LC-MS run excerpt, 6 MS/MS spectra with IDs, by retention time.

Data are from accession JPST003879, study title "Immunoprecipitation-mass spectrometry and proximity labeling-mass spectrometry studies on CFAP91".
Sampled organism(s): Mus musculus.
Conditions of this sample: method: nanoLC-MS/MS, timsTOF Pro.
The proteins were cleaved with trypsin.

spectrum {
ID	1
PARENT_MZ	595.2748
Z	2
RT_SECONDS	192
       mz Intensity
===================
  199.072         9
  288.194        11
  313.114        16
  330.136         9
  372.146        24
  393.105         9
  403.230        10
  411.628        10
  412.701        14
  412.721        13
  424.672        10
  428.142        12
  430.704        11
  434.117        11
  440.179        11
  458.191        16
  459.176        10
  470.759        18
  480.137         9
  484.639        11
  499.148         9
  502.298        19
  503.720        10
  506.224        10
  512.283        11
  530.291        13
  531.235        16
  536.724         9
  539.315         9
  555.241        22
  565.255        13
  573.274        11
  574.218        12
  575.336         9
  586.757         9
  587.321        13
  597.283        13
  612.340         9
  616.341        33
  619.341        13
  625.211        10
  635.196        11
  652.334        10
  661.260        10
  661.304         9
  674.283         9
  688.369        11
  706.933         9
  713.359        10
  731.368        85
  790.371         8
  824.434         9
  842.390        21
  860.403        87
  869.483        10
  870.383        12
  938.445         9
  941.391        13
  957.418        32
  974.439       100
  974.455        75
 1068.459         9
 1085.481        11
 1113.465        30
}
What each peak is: y3 +DLR (403.230), y4 +V (502.298), y5 +N (616.341), y6 +D (731.368), y7 +E (860.403), y7++ (430.704), y8 +N (974.455), b3 +SQN (330.136), b4 +E (459.176), b5 +D (574.218), y6-H2O (713.359), y7-H2O (842.390), y8-NH3 (957.418), y9-NH3 (1085.481), b2-NH3 (199.072), b3-NH3 (313.114), p-NH3++ (586.757), internal EDNV (458.191)
Peptide call: SQNEDNVDLR
Reliability: near certain, 99%
Runners-up: none
PTMs: none; Chemical formula: C46H76N16O21; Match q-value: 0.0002; From protein: Meiosis-specific coiled-coil domain-containing protein MEIOC (Meioc, A2AG06); Order not fixed by the main ion series: S1-Q2, D8-R10

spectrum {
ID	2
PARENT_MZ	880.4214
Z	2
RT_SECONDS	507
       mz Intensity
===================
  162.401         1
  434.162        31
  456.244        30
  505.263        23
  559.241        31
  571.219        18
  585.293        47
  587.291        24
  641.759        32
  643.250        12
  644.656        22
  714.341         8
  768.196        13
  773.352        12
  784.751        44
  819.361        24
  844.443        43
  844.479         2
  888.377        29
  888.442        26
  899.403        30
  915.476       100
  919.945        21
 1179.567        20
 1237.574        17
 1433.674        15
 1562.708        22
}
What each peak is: y4 (505.263), y7 +PEI (844.443), y8 +A (915.476), b5 (585.293), b6 +E (714.341), b11-H2O (1237.574)
Peptide call: VVEEQEMAPEITQEK
Reliability: very likely, 90%
Runners-up: none
PTMs: none; Chemical formula: C74H122N18O29S; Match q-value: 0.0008; From protein: Cilia and flagella associated protein 61 (Cfap61, A8Y5L4); Order not fixed by the main ion series: V1-Q5, P9-I11, T12-K15

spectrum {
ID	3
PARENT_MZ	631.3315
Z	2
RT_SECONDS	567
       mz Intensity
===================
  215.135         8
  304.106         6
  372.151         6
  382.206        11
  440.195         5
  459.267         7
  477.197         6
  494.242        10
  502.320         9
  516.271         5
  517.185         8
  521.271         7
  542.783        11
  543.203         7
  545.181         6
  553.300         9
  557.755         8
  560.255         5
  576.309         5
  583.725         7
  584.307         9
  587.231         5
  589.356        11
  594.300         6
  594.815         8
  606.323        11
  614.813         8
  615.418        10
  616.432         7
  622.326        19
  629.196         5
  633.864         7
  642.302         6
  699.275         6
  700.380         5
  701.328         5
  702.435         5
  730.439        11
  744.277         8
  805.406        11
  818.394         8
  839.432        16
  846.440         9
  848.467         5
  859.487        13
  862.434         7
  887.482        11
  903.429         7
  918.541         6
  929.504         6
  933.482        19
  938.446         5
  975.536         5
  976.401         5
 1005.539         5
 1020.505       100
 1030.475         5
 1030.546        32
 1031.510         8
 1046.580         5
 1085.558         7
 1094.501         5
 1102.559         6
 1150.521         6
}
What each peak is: y5 (589.356), y7 +SE (805.406), y8 +G (862.434), y10 +SA (1020.505), b9 (933.482), y6-H2O (700.380), b4-H2O (382.206), p-H2O++ (622.326)
Peptide call: LQSAGSELFGPR
Reliability: very likely, 90%
Runners-up: none
PTMs: none; Chemical formula: C55H88N16O18; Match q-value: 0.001; From protein: Cullin-9 (Cul9, Q80TT8); Order not fixed by the main ion series: L1-Q2, S3-A4, S6-E7, L8-F9, G10-R12
Probable second peptide in the scan: C(+57.02)AGNEDIITLR [z=2] - y5 (615.418), y6 (730.439), y7 (859.487), y9 (1030.546)

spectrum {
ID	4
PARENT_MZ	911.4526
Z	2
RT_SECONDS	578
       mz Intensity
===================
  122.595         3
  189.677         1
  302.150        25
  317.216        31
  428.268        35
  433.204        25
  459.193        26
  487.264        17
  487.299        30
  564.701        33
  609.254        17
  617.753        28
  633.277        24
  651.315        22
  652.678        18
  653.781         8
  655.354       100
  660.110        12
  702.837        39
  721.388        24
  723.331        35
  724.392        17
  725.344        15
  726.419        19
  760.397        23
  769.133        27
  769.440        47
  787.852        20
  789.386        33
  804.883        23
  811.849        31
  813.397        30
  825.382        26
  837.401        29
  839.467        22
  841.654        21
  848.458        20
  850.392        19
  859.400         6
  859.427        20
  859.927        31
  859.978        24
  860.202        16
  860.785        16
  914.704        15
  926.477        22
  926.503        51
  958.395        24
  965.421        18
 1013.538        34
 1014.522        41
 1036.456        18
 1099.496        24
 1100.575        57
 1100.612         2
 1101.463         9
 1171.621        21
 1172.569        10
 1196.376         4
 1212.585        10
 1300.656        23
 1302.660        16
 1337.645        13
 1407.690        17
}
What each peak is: y4 (487.264), y6 +PA (655.354), y8 +AL (839.467), y9 +S (926.503), y10 +S (1013.538), y11 +S (1100.575), y12 +A (1171.621), y13 +E (1300.656), b10-H2O (965.421), b11-H2O (1036.456)
Peptide call: ASSYLEASSSALPAPQSR
Reliability: very likely, 90%
Runners-up: none
PTMs: none; Chemical formula: C77H124N22O29; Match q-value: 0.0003; From protein: Dedicator of cytokinesis 6 (Dock6, A0A1L1SQR4); Order not fixed by the main ion series: A1-L5, A11-L12, P13-A14, P15-R18

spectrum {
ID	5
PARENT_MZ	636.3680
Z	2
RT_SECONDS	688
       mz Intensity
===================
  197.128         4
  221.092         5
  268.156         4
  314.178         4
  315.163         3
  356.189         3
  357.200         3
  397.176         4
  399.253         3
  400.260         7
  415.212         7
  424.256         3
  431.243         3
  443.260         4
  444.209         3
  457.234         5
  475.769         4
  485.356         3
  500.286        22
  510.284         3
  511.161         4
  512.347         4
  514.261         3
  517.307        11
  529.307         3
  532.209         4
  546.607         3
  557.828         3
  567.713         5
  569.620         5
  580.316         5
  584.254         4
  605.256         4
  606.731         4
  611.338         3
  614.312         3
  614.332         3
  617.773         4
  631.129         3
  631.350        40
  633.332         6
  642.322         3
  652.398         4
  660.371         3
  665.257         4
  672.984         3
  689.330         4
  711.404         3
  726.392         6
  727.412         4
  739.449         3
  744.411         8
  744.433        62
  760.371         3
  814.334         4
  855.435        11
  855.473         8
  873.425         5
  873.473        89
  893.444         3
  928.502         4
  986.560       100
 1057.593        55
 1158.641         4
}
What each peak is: y4 (517.307), y5 +N (631.350), y6 +I (744.433), y7 +E (873.473), y8 +L (986.560), y9 +A (1057.593), y9++ (529.307), y10 +T (1158.641), b4 (399.253), y4-NH3 (500.286), y6-NH3 (727.412), y7-H2O (855.473), b2-H2O (197.128), b5-H2O (510.284), internal INQ (356.189)
Peptide call: LTALEINQITR
Reliability: near certain, 99%
Runners-up: none
PTMs: none; Chemical formula: C55H98N16O18; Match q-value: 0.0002; From protein: WD repeat-containing protein 35 (Wdr35, Q8BND3); Order not fixed by the main ion series: Q8-R11

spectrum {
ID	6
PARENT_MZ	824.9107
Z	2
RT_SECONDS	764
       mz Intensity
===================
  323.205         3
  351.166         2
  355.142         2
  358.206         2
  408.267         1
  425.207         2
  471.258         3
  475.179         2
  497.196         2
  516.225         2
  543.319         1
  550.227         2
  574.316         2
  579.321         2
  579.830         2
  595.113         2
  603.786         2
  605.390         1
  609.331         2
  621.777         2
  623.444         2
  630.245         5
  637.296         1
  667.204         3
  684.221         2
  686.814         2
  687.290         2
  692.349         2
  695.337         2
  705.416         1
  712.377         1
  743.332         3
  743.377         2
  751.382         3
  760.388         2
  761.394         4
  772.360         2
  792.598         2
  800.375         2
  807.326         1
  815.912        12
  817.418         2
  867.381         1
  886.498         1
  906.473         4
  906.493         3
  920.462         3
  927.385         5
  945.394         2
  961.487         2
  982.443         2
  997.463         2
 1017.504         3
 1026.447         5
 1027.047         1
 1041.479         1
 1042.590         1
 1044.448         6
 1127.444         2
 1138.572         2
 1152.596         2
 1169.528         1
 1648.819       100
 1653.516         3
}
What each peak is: y8 (906.493), y13++ (760.388), b5 (630.245), b6 +I (743.332), b8 +DS (945.394), b9 +V (1044.448), b11++ +PT (621.777), y13-H2O++ (751.382), b4-H2O (475.179), b8-H2O (927.385), b9-H2O (1026.447), p-H2O++ (815.912), p (1648.819)
Peptide call: EFSEHIDSVPTFLK
Reliability: very likely, 90%
Runners-up: none
PTMs: none; Chemical formula: C76H113N17O24; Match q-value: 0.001; From protein: Beta/gamma crystallin domain-containing protein 3 (Crybg3, Q80W49); Order not fixed by the main ion series: F2-H5, D7-S8, P10-T11, F12-K14